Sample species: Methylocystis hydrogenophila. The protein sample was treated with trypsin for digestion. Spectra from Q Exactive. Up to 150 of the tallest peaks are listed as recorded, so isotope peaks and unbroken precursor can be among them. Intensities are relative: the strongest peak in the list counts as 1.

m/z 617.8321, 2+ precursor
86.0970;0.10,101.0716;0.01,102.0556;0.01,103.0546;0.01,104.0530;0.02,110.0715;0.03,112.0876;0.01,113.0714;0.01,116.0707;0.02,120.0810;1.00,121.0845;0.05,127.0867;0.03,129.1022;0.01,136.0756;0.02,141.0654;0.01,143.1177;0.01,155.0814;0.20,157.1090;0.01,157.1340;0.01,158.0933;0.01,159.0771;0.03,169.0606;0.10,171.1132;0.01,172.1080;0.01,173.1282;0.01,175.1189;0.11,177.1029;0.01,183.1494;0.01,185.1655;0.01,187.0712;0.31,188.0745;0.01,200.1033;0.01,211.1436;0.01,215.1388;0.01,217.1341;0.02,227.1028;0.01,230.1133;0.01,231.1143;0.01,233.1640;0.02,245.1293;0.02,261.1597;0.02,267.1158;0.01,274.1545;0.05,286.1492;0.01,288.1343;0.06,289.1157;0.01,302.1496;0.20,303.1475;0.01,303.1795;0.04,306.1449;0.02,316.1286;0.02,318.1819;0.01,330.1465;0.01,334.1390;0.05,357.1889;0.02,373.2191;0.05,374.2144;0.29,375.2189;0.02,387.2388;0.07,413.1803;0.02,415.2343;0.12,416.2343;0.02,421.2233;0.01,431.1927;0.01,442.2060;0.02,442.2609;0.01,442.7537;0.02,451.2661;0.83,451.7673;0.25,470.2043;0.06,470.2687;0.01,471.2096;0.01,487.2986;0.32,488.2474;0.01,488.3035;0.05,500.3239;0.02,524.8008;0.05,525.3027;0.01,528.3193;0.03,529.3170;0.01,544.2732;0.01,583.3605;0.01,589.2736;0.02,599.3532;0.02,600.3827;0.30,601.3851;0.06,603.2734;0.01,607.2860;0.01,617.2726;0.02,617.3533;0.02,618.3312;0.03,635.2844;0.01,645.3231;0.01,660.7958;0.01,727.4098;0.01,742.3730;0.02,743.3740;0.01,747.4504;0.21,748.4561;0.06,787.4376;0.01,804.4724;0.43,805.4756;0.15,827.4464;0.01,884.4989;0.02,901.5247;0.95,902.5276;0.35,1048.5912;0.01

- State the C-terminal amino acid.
  Arginine, written R.

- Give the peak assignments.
  * 86.0970 = L/I immonium
* 101.0716 = Q immonium
* 102.0556 = a1
* 112.0876 = R-NH3 immonium
* 120.0810 = F immonium
* 121.0845 = F immonium 13C
* 127.0867 = PG-CO internal
* 155.0814 = PG internal
* 157.1090 = y1-H2O
* 158.0933 = y1-NH3
* 159.0771 = a2
* 169.0606 = b2-H2O
* 172.1080 = AQ-CO internal
* 175.1189 = y1
* 187.0712 = b2
* 188.0745 = b2 13C
* 200.1033 = AQ internal
* 217.1341 = FP-CO internal
* 233.1640 = FL-CO internal
* 245.1293 = FP internal
* 261.1597 = FL internal
* 286.1492 = y2-NH3
* 302.1496 = GFP internal
* 303.1795 = y2
* 306.1449 = a3
* 316.1286 = b3-H2O
* 318.1819 = GFL internal
* 334.1390 = b3
* 357.1889 = y3-NH3
* 374.2144 = y3
* 375.2189 = y3 13C
* 413.1803 = b4-H2O
* 415.2343 = PGFL internal
* 416.2343 = PGFL internal 13C
* 431.1927 = b4
* 442.7537 = y8-NH3++
* 451.2661 = y8++
* 451.7673 = y8++ 13C
* 470.2043 = b5-H2O
* 470.2687 = y4-NH3
* 471.2096 = b5-H2O 13C
* 487.2986 = y4
* 488.3035 = y4 13C
* 524.8008 = y9++
* 525.3027 = y9++ 13C
* 528.3193 = PGFLI internal
* 583.3605 = y5-NH3
* 599.3532 = PGFLIA internal
* 600.3827 = y5
* 601.3851 = y5 13C
* 607.2860 = a6
* 635.2844 = b6
* 747.4504 = y6
* 748.4561 = y6 13C
* 804.4724 = y7
* 805.4756 = y7 13C
* 884.4989 = y8-NH3
* 901.5247 = y8
* 902.5276 = y8 13C
* 1048.5912 = y9

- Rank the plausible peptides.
  EGFPGFLIAQR
Est. probability: 0.99
Runners-up: n/a